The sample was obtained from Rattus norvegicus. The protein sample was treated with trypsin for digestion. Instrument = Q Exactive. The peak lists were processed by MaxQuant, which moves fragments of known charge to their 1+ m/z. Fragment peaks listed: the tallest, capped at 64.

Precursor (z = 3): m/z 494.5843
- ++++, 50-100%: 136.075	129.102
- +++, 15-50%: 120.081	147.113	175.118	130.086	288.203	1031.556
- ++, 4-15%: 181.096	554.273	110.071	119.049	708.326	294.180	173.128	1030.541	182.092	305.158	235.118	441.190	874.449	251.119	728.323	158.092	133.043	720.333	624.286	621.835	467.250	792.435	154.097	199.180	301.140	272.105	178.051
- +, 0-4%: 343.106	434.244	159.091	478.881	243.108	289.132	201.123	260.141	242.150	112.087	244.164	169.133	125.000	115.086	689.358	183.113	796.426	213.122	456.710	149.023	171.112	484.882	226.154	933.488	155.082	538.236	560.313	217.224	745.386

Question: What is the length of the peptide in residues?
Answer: It contains 11 residues.

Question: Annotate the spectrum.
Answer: 136.075 imm. Y | 129.102 y1-H2O | 120.081 imm. F | 147.113 y1 | 130.086 y1-NH3 | 110.071 imm. H | 294.180 y2 | 1030.541 y8 | 235.118 PH internal | 133.043 imm. C(cam) | 624.286 PHFNQ internal | 467.250 y7 2+ | 243.108 NQ internal | 289.132 C[+57.0215]K internal | 242.150 QL internal | 796.426 y6 | 226.154 KP internal | 933.488 y7 | 538.236 b8 2+

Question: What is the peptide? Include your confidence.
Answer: {"YC[+57.0215]KPHFNQLFK": "very high, 99%"}

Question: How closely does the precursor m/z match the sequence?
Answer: Error in ppm: +1.7 (calculated m/z 494.5835).

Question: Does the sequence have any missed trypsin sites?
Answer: Missed cleavages: none.